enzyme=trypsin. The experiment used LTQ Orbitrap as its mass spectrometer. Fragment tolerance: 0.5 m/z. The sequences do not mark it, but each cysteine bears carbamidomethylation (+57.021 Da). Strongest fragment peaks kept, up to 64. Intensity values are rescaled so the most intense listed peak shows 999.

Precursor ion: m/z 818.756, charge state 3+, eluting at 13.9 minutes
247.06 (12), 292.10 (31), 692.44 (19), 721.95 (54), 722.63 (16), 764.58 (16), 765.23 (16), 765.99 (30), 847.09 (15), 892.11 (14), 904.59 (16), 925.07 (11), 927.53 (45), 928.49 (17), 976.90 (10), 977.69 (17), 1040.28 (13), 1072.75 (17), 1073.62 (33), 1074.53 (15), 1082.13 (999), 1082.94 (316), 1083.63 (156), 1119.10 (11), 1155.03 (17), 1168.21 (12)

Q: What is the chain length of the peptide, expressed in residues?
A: It contains 23 residues.

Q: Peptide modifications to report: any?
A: None.

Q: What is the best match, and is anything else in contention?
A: YKPLVATNAISKQDYDDATAAAK (0.99)

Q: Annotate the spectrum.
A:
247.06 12 n/a
292.10 31 b2
692.44 19 n/a
721.95 54 y21^3
722.63 16 n/a
764.58 16 n/a
765.23 16 n/a
765.99 30 n/a
847.09 15 n/a
892.11 14 n/a
904.59 16 n/a
925.07 11 n/a
927.53 45 y18^2
928.49 17 n/a
976.90 10 n/a
977.69 17 n/a
1040.28 13 n/a
1072.75 17 n/a
1073.62 33 n/a
1074.53 15 n/a
1082.13 999 y21^2
1082.94 316 n/a
1083.63 156 b20^2
1119.10 11 n/a
1155.03 17 n/a
1168.21 12 n/a

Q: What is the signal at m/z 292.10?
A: m/z 292.10 is b2: the first 2 residues (YK), charge 1+.